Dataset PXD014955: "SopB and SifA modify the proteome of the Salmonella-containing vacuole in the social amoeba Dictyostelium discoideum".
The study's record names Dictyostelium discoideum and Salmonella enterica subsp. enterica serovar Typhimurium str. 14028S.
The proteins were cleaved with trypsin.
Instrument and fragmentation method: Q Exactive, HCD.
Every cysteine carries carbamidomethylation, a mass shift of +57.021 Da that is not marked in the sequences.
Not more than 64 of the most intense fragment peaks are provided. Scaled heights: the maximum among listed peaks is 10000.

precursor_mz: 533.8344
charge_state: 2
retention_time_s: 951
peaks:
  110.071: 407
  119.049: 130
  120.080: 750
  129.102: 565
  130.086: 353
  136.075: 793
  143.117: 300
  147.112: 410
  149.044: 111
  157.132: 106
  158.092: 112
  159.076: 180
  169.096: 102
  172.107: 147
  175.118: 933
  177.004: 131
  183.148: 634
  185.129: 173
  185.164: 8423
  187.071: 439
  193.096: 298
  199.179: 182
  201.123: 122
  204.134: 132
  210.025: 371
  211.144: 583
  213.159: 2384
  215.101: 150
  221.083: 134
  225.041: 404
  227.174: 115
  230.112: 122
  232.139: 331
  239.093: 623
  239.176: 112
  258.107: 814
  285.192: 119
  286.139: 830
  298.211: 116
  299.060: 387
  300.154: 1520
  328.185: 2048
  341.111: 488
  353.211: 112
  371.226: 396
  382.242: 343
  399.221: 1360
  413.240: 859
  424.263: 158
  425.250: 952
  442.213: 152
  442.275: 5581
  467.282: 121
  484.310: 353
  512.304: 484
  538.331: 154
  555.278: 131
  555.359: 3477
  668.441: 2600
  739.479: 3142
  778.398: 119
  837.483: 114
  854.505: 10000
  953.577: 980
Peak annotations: y1 = 175.118, y2 = 232.139, y4 = 442.275, y5 = 555.359, y6 = 668.441, y7 = 739.479, y8 = 854.505, y9 = 953.577, b2 = 213.159, b3 = 328.185, b4 = 399.221, b5 = 512.304, y1-NH3 = 158.092, y4-H2O = 424.263, y4-NH3 = 425.250, y5-NH3 = 538.331, y8-NH3 = 837.483, a2 = 185.164, a4 = 371.226, a5 = 484.310, internal-AL-CO = 157.132, internal-DA-CO = 159.076, internal-LP-CO = 183.148, internal-AL = 185.129, internal-DA = 187.071, internal-LL-CO = 199.179, internal-LP = 211.144, internal-VD = 215.101, internal-LL = 227.174, internal-VDA = 286.139, internal-ALL = 298.211, internal-DAL = 300.154, internal-DALL = 413.240
Candidates:
1) IVDALLPIGR - 99%
Theoretical neutral mass: 1065.6546 Da
Matched intensity: 84%
Cleavages seen: 8 of 9
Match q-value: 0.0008
Protein match: ATP synthase subunit alpha, mitochondrial (atp1, Q9XPJ9)
Position in protein: 171-180
Taxon: Dictyostelium discoideum
Order not fixed by the main ion series: P7-I8